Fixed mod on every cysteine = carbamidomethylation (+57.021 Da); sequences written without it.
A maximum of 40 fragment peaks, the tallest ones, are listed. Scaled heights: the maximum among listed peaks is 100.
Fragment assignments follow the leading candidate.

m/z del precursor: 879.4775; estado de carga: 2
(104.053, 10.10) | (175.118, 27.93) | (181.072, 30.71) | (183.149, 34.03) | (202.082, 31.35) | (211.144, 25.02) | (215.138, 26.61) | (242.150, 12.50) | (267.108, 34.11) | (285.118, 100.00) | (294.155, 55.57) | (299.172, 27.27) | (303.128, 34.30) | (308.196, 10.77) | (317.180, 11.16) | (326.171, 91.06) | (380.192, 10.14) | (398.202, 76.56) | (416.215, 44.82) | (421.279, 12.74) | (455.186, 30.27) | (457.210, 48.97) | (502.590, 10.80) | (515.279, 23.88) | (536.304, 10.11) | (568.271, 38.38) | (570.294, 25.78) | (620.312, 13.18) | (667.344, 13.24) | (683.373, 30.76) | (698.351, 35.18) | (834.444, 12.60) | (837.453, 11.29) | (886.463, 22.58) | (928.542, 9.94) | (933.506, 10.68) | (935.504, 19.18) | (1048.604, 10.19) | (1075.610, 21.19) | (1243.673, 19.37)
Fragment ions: y3 = 317.18, y8 = 886.46, y11 = 1243.67, b2 = 202.08, b3 = 303.13, b4 = 416.22, b5 = 515.28, y3-H2O = 299.17, b3-H2O = 285.12, b4-H2O = 398.20, internal-PLP = 308.20, internal-PID = 326.17, internal-PLPI = 421.28, internal-PIDM = 457.21, internal-PLPID = 536.30, internal-PIDML = 570.29, internal-PLPIDM = 667.34, internal-PIDMLQ = 698.35, immonium M = 104.05
Putative IDs: {"NSTIVFPLPIDMLQGI": "probable, 90%"}
Modified residues: none
Elemental formula: C81H132N18O23S
Protein: Stomatin (STOM, P27105)
Observed mass: 1756.940 Da

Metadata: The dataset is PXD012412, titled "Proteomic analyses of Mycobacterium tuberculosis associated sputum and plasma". Species listed for the study: Mycobacterium tuberculosis and Homo sapiens. Proteins were subjected to digestion with trypsin. The measurements used Q Exactive as the mass spectrometer and HCD for fragmentation.